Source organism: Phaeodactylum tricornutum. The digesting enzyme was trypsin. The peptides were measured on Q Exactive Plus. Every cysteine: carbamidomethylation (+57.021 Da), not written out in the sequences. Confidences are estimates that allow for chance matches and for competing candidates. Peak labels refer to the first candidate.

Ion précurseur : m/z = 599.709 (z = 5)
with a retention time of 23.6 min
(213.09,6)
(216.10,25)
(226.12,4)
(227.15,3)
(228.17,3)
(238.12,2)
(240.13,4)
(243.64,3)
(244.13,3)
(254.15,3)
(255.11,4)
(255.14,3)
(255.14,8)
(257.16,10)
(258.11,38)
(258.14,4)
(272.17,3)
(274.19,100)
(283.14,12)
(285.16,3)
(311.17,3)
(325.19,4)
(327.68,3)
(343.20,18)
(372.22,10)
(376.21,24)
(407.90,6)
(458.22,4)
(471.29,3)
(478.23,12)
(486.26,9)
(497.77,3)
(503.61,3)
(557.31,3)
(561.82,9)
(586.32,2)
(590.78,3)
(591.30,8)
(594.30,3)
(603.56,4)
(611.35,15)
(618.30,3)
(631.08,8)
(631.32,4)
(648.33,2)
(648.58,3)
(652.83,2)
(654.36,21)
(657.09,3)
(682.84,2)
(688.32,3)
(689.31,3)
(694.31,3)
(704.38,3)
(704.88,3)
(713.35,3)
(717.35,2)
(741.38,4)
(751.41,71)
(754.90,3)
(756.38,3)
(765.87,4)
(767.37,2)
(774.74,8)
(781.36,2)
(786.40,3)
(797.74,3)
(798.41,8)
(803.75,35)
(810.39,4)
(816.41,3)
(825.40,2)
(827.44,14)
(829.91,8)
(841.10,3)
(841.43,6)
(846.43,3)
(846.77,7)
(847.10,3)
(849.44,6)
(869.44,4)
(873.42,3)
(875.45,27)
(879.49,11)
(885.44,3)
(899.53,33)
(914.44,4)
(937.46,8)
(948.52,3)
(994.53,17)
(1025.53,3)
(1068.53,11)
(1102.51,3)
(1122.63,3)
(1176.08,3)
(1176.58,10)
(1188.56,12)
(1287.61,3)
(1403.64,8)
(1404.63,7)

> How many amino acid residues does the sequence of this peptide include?
Residue count: 29.

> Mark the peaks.
internal PD	213.09
internal SQ	216.10
internal VK	228.17
internal PAA	240.13
y4++	243.64
internal KD	244.13
y2-NH3	257.16
b3	258.11
internal GIS	258.14
y2	274.19
y6++	327.68
internal DVK	343.20
internal KDK	372.22
y7++	376.21
y11+++	407.90
b5	458.22
internal VKDK	471.29
internal PPAPD	478.23
y4	486.26
y9++	497.77
y14+++	503.61
y5	557.31
y10++	561.82
y11++	611.35
y6	654.36
y13++	704.38
y13++ 13C	704.88
y7	751.41
y14++	754.90
y22+++	774.74
y15++	798.41
y23+++	803.75
b17++	829.91
y24+++	846.43
y24+++ 13C	846.77
b26+++	869.44
y25+++	875.45
y8	879.49
y9	994.53
y10	1122.63

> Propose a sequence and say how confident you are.
AEGISQSTERPAATSTADVKDKPPAPDVR (confident)

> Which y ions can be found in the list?
y2, y4, y5, y6, y7, y8, y9, y10, y11, y13, y14, y15, y22, y23, y24 and y25.

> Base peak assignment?
m/z: 274.19 | Ion: y2 | Description: the last 2 residues (VR), charge 1+

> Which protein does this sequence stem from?
Heat shock protein 90 (PTTT1_LOCUS43166, A0A8J9X8K3), residues 52 to 80.

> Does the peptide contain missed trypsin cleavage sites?
1 found, after K20.